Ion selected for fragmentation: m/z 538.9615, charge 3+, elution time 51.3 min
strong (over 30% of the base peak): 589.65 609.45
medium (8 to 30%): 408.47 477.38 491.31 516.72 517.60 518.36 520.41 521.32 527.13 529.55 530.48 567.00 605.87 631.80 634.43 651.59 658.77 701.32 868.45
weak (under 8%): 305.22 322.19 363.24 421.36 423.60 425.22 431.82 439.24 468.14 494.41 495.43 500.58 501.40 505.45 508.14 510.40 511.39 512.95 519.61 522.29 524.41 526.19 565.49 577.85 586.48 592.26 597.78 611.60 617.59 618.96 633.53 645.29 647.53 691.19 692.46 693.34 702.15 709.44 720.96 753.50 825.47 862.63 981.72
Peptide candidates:
1. KEIDGPIDIVNVFR (confidence 0.99)
Formula: C73H119N19O22; Theoretical neutral mass: 1613.8777 Da; Matched intensity: 26%; Bond coverage: 7 of 13; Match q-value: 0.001; Protein match: Uncharacterized protein YneT (yneT, Q45065); Species: Bacillus subtilis; Measured neutral mass: 1613.863 Da; Residues the ladder does not order: K1-D4, G5-I7, V10-N11
Fragment ions: b11-NH3++ (589.65); y5 (634.43); b9++ (491.31); y4-NH3 (518.36); b8 (868.45); b12++ (647.53); y7++ (431.82); b7 (753.50); y2 (322.19); y3 (421.36); y10++ (565.49); b13++ (720.96)

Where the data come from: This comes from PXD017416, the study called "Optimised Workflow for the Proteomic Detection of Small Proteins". The sample derives from Bacillus subtilis subsp. subtilis str. 168. Sample details: strain: 168 trp+; material: cells (intracellular proteins); extract: Arg-C digest; method: LTQ Orbitrap Elite, CID. Fragmentation: CID. Fragment masses are of low resolution, good to about 0.5 m/z.